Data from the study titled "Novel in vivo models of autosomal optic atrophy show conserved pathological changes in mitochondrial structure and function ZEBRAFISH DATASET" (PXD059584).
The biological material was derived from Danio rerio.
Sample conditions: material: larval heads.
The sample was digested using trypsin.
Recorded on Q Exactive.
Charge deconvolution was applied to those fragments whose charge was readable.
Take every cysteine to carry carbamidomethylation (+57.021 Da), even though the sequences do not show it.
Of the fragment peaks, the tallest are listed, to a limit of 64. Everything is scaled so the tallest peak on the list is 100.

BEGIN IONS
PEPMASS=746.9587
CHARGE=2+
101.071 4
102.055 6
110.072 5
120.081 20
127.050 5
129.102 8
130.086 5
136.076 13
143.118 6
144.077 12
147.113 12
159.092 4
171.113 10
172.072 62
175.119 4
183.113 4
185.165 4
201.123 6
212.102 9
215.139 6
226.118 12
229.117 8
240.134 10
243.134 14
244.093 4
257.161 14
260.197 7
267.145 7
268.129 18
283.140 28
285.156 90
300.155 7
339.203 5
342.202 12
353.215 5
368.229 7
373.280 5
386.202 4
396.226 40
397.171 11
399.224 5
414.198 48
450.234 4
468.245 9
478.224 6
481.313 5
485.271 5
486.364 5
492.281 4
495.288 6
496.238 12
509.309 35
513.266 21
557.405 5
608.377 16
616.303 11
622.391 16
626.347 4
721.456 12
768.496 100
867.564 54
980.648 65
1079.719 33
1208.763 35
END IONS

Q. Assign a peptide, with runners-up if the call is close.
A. NGLEVIVPNALIIK
Reliability: 0.99

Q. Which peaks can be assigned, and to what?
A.
- E immonium, 102.055
- y1-H2O, 129.102
- y1-NH3, 130.086
- internal GL-CO, 143.118
- a2, 144.077
- y1, 147.113
- internal GL, 171.113
- b2, 172.072
- internal EV-CO, 201.123
- internal PN, 212.102
- internal LE-CO, 215.139
- internal EV, 229.117
- internal LE, 243.134
- a3, 257.161
- y2, 260.197
- b3-H2O, 267.145
- b3-NH3, 268.129
- internal PNA, 283.140
- b3, 285.156
- internal GLE, 300.155
- internal LEV, 342.202
- y3, 373.280
- a4, 386.202
- internal PNAL, 396.226
- b4-NH3, 397.171
- internal GLEV, 399.224
- b4, 414.198
- a5, 485.271
- y4, 486.364
- b5-NH3, 496.238
- internal PNALI, 509.309
- b5, 513.266
- y5, 557.405
- internal PNALII, 622.391
- b6, 626.347
- y7, 768.496
- y8, 867.564
- y9, 980.648
- y10, 1079.719
- y11, 1208.763

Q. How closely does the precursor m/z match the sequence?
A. Error in ppm: +0.3 (calculated m/z 746.9585).

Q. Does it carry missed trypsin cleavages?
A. Missed sites: 0.

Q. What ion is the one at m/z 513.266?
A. m/z 513.266 is b5: the first 5 residues (NGLEV), charge 1+.

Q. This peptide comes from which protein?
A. Titin isoform X1 (ttn.1, A0AC58GHJ4), residues 7676 to 7689.